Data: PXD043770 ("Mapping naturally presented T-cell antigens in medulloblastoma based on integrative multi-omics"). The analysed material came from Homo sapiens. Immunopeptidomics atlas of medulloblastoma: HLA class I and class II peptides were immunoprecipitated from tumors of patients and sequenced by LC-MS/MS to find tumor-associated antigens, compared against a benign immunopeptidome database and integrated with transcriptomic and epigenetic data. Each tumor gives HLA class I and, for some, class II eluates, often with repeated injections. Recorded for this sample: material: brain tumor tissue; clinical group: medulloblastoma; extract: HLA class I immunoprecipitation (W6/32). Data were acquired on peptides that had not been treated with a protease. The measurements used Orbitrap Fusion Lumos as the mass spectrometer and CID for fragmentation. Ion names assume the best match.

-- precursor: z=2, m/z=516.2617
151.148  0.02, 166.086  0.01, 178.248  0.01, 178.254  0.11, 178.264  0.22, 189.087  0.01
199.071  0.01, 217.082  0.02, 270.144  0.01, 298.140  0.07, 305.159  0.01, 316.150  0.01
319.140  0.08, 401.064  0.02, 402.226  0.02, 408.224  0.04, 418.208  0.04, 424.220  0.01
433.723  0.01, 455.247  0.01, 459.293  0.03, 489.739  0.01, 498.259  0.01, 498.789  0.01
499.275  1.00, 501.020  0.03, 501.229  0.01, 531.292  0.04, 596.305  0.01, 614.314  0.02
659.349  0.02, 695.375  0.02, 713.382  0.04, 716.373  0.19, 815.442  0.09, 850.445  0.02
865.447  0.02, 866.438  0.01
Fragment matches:
ion	m/z
y2	319.140
y3	418.208
y4	531.292
y5	659.349
y6	716.373
y7	815.442
y7^2+	408.224
b2	217.082
b3	316.150
b5	501.229
b6	614.314
b7	713.382
b8	850.445
b2-18	199.071
b3-18	298.140
b6-18	596.305
b7-18	695.375
a2	189.087
Interpretation: DTVGQIVHY 99%
Calculated monoisotopic mass: 1030.5084 Da; Error: +0.5 ppm; Backbone bonds with an ion: 7 of 8; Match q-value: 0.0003; Source protein: RELT-like protein 1 (RELL1, Q8IUW5); Position in protein: 115-123; Organism: Homo sapiens; Measured neutral mass: 1030.509 Da